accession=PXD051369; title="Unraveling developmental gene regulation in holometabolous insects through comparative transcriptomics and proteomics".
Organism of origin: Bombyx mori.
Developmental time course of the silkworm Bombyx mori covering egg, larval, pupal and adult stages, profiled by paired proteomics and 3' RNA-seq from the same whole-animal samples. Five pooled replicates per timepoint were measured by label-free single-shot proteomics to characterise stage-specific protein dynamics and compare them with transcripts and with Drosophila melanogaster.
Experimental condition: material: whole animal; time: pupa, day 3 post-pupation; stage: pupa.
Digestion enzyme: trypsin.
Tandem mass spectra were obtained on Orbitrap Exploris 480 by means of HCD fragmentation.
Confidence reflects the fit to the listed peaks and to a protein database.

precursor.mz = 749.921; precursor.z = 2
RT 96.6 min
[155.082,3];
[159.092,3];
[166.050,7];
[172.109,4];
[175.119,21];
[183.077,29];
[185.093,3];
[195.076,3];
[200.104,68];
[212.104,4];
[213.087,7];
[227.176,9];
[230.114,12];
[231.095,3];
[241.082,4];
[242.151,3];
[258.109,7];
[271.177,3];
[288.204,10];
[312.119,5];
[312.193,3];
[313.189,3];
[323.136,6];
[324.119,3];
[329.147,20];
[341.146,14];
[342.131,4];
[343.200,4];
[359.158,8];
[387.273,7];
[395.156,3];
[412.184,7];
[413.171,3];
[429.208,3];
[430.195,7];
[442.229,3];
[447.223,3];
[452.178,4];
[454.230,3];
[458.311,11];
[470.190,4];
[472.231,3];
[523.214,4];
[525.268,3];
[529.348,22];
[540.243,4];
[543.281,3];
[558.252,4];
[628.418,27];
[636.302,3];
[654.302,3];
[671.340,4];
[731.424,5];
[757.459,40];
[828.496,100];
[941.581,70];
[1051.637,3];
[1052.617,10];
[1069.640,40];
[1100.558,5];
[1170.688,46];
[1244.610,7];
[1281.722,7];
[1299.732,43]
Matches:
1) AQETQLAEVAAVLR (confidence 0.90)
PTMs: none
Chemical formula: C64H111N19O22
Calculated monoisotopic mass: 1497.8151 Da
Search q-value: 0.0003
Order not shown by the fragments: A1-Q2
What each peak is:
175.119  y1
288.204  y2
387.273  y3
458.311  y4
529.348  y5
628.418  y6
757.459  y7
828.496  y8
941.581  y9
1069.640  y10
1170.688  y11
1299.732  y12
200.104  b2
329.147  b3
430.195  b4
558.252  b5
671.340  b6
271.177  y2-NH3
1051.637  y10-H2O
1052.617  y10-NH3
1281.722  y12-H2O
183.077  b2-NH3
312.119  b3-NH3
412.184  b4-H2O
413.171  b4-NH3
540.243  b5-H2O
172.109  a2
212.104  int TQ-H2O
230.114  int TQ
242.151  int QL
258.109  int QE
313.189  int QLA
341.146  int QET-H2O
343.200  int TQL
359.158  int QET
442.229  int QLAE